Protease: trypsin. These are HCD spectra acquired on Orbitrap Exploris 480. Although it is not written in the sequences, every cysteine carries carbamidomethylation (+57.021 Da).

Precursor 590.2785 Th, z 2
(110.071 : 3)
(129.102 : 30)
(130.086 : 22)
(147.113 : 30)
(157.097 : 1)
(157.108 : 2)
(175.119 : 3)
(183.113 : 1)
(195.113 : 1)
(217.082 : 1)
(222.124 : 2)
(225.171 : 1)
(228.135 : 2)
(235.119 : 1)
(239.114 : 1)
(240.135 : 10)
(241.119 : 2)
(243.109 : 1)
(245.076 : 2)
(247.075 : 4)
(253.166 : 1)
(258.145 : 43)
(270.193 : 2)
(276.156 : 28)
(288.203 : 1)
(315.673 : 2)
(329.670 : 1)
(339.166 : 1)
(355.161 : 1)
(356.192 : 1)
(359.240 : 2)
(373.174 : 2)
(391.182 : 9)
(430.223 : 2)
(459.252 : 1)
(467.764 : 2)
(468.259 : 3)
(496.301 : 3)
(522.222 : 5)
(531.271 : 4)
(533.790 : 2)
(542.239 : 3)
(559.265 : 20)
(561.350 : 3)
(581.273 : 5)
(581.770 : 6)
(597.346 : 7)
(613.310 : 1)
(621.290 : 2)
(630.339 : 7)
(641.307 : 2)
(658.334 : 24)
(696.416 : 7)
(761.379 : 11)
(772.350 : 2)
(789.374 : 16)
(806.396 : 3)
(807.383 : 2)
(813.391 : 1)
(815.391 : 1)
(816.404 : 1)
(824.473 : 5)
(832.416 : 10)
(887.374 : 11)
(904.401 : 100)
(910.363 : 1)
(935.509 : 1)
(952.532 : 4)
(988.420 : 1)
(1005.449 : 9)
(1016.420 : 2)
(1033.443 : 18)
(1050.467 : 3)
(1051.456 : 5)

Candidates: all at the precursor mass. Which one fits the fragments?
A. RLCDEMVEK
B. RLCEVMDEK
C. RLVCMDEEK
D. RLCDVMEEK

Option B.

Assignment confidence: 0.99
Peaks accounted for:
* 147.113 = y1
* 276.156 = y2
* 391.182 = y3
* 522.222 = y4
* 621.290 = y5
* 910.363 = y7
* 270.193 = b2
* 430.223 = b3
* 559.265 = b4
* 658.334 = b5
* 329.670 = b5 2+
* 789.374 = b6
* 904.401 = b7
* 1033.443 = b8
* 129.102 = y1-H2O
* 130.086 = y1-NH3
* 258.145 = y2-H2O
* 373.174 = y3-H2O
* 253.166 = b2-NH3
* 542.239 = b4-NH3
* 641.307 = b5-NH3
* 772.350 = b6-NH3
* 887.374 = b7-NH3
* 1016.420 = b8-NH3
* 531.271 = a4
* 630.339 = a5
* 761.379 = a6
* 1005.449 = a8
* 581.273 = p-H2O 2+
* 581.770 = p-NH3 2+
* 217.082 = DE-CO internal
* 245.076 = DE internal
* 247.075 = MD internal
Probable second peptide in the scan: LNQQVTHALR/2 at m/z 590.33, with y1 175.119, b2 228.135, y2 288.203, b3 356.192, y3 359.240, y4 496.301, y5 597.346, y6 696.416, y7 824.473, y8 952.532